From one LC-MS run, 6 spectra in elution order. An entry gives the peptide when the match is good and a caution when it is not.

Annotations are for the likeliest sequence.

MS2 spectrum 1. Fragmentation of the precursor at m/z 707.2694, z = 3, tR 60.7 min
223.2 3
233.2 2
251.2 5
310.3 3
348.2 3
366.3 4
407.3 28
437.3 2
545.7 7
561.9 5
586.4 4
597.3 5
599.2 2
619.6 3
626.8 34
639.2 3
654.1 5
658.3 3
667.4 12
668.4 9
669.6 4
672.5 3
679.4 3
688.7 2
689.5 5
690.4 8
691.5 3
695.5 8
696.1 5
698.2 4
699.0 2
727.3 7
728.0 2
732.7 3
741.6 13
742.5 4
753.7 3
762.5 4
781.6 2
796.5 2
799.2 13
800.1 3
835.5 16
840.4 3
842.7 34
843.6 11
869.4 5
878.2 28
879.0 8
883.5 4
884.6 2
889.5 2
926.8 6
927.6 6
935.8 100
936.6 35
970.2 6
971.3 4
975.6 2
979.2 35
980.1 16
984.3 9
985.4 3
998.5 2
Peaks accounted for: 597.3 = y4; 796.5 = y6 +QA; 883.5 = y7 +S; 998.5 = y8 +D; 741.6 = y12 2+; 842.7 = y14 2+ +SD; 878.2 = y15 2+ +A; 935.8 = y16 2+ +D; 979.2 = y17 2+ +S; 251.2 = b2 +YS; 437.3 = b4 +DA; 639.2 = b6 +SD; 233.2 = b2-H2O; 223.2 = a2; 799.2 = b7 or y13 2+; 884.6 = y7 iso1
Top hit: YSDASDC(+57.02)HGEDSQAFC(+71.04)EK
Reliability: 0.70

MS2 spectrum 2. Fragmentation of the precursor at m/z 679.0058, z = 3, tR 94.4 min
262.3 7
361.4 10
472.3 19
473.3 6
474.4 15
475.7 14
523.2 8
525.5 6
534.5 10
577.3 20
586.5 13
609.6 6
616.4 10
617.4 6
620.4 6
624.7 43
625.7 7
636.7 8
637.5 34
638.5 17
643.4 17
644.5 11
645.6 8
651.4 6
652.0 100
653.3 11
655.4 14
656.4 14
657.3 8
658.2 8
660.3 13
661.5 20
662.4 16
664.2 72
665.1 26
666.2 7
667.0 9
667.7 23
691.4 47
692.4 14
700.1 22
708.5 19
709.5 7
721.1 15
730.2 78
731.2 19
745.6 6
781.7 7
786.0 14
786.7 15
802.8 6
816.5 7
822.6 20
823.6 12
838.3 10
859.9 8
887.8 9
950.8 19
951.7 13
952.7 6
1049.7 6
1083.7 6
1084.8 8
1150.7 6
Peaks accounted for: -
Top hit: no reliable match

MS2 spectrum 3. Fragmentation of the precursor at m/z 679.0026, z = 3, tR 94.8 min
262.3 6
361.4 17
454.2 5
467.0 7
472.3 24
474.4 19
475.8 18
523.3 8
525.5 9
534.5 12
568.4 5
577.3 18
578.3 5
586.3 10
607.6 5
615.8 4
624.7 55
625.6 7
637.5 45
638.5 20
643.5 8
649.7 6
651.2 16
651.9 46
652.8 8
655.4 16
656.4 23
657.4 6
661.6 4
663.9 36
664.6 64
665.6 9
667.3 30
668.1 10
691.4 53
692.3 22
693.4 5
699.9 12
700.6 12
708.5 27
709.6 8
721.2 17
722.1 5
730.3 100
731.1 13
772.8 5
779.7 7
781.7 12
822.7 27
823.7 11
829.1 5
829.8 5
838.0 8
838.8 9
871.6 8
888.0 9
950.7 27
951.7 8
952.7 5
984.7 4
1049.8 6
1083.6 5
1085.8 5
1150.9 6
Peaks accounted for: 262.3 = y2 +SR; 361.4 = y3 +V; 474.4 = y4 +I; 637.5 = y5 +Y; 708.5 = y6 +A; 822.7 = y7 +N; 950.7 = y8 +Q; 1049.8 = y9 +V; 525.5 = y9 2+; 1150.9 = y10 +T; 624.7 = y11 2+ +P; 730.3 = y13 2+ +NP; 779.7 = y14 2+ +V; 577.3 = b5; 691.4 = b6 +N; 664.6 = b12 2+; 699.9 = b13 2+ +A; 781.7 = b14 2+ +Y; 838.0 = b15 2+ +I; 534.5 = b10-H2O 2+; 655.4 = b12-H2O 2+; 829.1 = b15-H2O 2+; 578.3 = b5 iso1; 638.5 = y5 iso1; 692.3 = b6 iso1; 709.6 = y6 iso1; 823.7 = y7 iso1; 951.7 = y8 iso1
Top hit: DTSC(+71.04)VNPPTVQNAYIVSR
Reliability: 0.70

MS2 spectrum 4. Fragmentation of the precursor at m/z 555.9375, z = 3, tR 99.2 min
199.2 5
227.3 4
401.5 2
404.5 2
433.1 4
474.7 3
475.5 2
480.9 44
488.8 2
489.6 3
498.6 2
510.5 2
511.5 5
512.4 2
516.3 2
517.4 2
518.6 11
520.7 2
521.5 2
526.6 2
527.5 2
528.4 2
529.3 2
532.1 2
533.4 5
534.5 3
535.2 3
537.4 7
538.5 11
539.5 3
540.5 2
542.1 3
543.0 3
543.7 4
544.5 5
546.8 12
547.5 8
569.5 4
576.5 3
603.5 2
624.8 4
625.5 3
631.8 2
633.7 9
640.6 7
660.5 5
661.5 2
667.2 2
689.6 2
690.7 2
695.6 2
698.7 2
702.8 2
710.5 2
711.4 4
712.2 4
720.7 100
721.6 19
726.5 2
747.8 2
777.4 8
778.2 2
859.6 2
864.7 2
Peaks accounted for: 516.3 = y4; 633.7 = y11 2+; 720.7 = y12 2+ +C(+71.04); 480.9 = y12 3+; 518.6 = y13 3+ +L; 227.3 = b2 +LL; 529.3 = b4 +C(+71.04)Q; 199.2 = a2
Top hit: LLC(+71.04)QC(+57.02)LGFGSGHFR
Reliability: 0.90
Precursor error: -0.5 ppm

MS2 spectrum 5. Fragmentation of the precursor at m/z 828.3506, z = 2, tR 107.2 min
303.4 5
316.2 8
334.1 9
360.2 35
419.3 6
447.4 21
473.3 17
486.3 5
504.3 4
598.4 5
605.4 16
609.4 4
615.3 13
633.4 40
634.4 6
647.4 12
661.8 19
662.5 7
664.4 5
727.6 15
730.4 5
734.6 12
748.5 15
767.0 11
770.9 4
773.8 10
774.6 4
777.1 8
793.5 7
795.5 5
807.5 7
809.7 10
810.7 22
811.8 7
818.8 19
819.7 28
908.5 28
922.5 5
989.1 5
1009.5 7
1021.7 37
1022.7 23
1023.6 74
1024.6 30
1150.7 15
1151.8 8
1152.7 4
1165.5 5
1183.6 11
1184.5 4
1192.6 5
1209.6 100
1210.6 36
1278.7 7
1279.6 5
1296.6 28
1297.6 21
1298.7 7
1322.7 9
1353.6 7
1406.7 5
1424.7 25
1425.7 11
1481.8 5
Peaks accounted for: 303.4 = y3 +AGR; 360.2 = y4 +G; 473.3 = y5 +I; 734.6 = y7 +TC(+57.02); 908.5 = y8 +C(+71.04); 1023.6 = y9 +D; 1209.6 = y10 +W; 1322.7 = y11 +I; 661.8 = y11 2+; 727.6 = y12 2+ +M; 770.9 = y13 2+ +S; 334.1 = b3 +DSM; 447.4 = b4 +I; 748.5 = b6 +WD; 922.5 = b7 +C(+71.04); 1183.6 = b9 +TC(+57.02); 1296.6 = b10 +I; 1353.6 = b11 +G; 1424.7 = b12 +A; 1481.8 = b13 +G; 1192.6 = y10-NH3; 316.2 = b3-H2O; 730.4 = b6-H2O; 1165.5 = b9-H2O; 1278.7 = b10-H2O; 1406.7 = b12-H2O; 419.3 = a4; 605.4 = a5 or y10 2+; 615.3 = b5-H2O or y6-H2O; 633.4 = y6 or b5; 819.7 = prec-H2O 2+; 1024.6 = y9 iso1; 1184.5 = b9 iso1; 1210.6 = y10 iso1; 1279.6 = b10-H2O iso1; 1297.6 = b10 iso1; 1425.7 = b12 iso1
Top hit: DSMIWDC(+71.04)TC(+57.02)IGAGR
Reliability: 0.90
Precursor error: -2.1 ppm

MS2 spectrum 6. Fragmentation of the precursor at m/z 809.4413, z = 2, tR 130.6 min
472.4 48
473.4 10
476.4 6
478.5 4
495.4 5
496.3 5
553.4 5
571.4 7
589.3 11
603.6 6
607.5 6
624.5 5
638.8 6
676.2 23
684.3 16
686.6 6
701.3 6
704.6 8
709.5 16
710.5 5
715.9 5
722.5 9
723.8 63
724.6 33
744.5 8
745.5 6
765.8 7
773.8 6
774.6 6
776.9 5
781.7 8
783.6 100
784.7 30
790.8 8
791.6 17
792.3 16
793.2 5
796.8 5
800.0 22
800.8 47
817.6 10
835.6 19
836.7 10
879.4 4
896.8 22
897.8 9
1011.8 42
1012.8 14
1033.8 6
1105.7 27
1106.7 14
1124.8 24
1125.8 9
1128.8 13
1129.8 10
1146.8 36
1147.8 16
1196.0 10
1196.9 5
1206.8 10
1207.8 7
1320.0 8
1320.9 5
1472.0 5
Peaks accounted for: 472.4 = y4; 686.6 = y6 +TL; 783.6 = y7 +P; 896.8 = y8 +L; 1011.8 = y9 +N(+0.98); 1124.8 = y10 +L; 1196.0 = y11 +A; 607.5 = b6; 722.5 = b7 +N(+0.98); 835.6 = b8 +L; 1033.8 = b10 +PT; 1146.8 = b11 +L; 1472.0 = b14 +PEV; 476.4 = b5-H2O; 704.6 = b7-H2O; 817.6 = b8-H2O; 1128.8 = b11-H2O; 800.8 = prec-H2O 2+; 473.4 = y4 iso1; 784.7 = y7 iso1; 836.7 = b8 iso1; 897.8 = y8 iso1; 1012.8 = y9 iso1; 1125.8 = y10 iso1; 1147.8 = b11 iso1; 1196.9 = y11 iso1
Top hit: TSSFALN(+0.98)LPTLPEVK
Reliability: 0.99
Precursor error: +1.2 ppm

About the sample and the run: This sample is of Homo sapiens origin. 100 µg protein extract separated on 10% SDS-PAGE; each lane cut into 22 bands, in-gel trypsin digestion; label-free LC-MS/MS on LTQ or LTQ Orbitrap Velos. Conditions of this sample: material: carotid atherosclerotic plaque tissue; clinical group: carotid atherosclerosis; method: SDS-PAGE in-gel tryptic digest, label-free LC-MS/MS; fraction: gel band 2. The proteins had been digested by trypsin. The method of fragmentation was CID. Fragment m/z values are accurate only to about 0.5.